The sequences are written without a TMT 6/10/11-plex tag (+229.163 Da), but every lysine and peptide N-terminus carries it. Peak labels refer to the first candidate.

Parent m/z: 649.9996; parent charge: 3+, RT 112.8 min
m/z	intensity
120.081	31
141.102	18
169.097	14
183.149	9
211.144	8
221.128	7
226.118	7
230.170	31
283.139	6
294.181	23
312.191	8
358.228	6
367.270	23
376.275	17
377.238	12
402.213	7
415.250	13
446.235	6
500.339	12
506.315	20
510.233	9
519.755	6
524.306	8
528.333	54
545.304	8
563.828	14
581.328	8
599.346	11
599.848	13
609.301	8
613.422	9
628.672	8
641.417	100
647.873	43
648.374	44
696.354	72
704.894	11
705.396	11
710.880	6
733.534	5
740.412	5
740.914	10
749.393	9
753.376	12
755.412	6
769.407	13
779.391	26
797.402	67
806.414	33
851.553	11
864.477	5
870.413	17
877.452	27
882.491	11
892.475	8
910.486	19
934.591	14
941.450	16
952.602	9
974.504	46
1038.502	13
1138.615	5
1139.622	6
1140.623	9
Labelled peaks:
y4 510.233
y5 609.301
y8 870.413
y9 941.450
y10 1038.502
y10²⁺ 519.755
b1 377.238
b2 524.306
b3 581.328
b4 696.354
b5 797.402
b6 910.486
y4-CH4SO 446.235
y5-CH4SO 545.304
y7-CH4SO 749.393
y8-CH4SO 806.414
y9-CH4SO 877.452
y10-CH4SO 974.504
b5-H2O 779.391
b6-H2O 892.475
a5 769.407
a6 882.491
internal PAG 226.118
internal PAGG 283.139
internal TIP-H2O 294.181
internal TIP 312.191
imm F 120.081
tag ion 230.170
Candidate sequences:
  FFGDTIPAGGFVSM[Oxidation]TR [secure]
Mods: oxidation on M14
Molecular formula: C86[13C]4H135N20[15N]O25S
Precursor mass error: +0.3 ppm
Intensity explained: 49%
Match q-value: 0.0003
Observed mass: 1946.977 Da
Order taken from the database: G9-F11, S13-R16

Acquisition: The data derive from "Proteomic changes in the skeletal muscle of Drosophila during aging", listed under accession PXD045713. Taxon: Drosophila melanogaster. Sample details: run type: fraction series; strain: w1118; material: thorax (skeletal muscle), male; mixed conditions: age 1 week and 8 weeks; fraction: 10. Digestion of the proteins employed trypsin. Tandem mass spectra were obtained on Orbitrap Fusion by means of HCD fragmentation.